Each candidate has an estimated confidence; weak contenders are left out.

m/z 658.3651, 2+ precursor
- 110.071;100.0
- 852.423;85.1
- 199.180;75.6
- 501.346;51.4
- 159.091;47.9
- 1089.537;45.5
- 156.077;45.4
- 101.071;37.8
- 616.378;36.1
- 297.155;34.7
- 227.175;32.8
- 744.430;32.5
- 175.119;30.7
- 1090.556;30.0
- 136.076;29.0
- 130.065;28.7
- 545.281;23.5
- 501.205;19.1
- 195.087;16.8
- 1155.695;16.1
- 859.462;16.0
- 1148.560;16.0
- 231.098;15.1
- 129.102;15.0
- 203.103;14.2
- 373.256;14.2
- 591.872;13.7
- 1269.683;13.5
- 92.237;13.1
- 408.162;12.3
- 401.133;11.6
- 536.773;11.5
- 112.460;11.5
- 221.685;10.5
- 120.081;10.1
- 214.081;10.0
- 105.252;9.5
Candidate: ILTEDQDKVVR
Assignment confidence: 99%
Elemental formula: C56H98N16O20
Monoisotopic mass: 1314.7143 Da
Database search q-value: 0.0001
Protein: mitogen-activated protein kinase kinase kinase (MAP3K5, A0A8C0M897)
Protein positions: 1049-1059
Observed mass: 1314.716 Da
Stretches of unproven order: T3-E4
Fragment annotation: 101.071 is imm. Q | 175.119 is y1 | 199.180 is a2 | 227.175 is b2 | 373.256 is y3 | 501.346 is y4 | 536.773 is y9-NH3^2 | 545.281 is y9^2 | 616.378 is y5 | 744.430 is y6 | 859.462 is y7 | 1089.537 is y9

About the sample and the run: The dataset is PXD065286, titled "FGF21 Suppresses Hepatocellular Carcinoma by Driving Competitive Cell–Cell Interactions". Sample origin: Canis lupus familiaris. Proteins were cut into peptides with trypsin. MS/MS acquired on Q Exactive.